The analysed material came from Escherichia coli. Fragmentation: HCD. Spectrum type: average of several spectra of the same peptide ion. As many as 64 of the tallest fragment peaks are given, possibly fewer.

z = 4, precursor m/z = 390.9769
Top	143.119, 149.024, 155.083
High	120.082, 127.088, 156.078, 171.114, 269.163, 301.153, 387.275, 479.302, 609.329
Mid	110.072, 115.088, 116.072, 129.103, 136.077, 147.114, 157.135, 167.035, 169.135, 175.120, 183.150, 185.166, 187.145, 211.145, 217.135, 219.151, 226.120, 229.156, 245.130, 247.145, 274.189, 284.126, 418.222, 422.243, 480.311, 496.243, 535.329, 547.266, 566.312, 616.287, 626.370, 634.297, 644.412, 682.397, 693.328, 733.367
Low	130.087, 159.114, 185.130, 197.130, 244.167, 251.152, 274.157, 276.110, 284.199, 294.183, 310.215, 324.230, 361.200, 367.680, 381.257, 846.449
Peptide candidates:
- RFGGESVLAGSIIVR (near certain, 99%)
Elemental formula: C69H117N21O20; Protein match: Large ribosomal subunit protein bL27 (rpmA, P0A7L8); Position in protein: 25-39; Taxon: Escherichia coli; Residues whose order the peaks leave open: R1-G3, G10-I12
Fragment matches:
120.082  imm F
175.120  y1+
274.189  y2+
361.200  b3+
387.275  y3+
418.222  b4+
547.266  b5+
616.287  b6-H2O+
634.297  b6+
644.412  y6+
733.367  b7+
846.449  b8+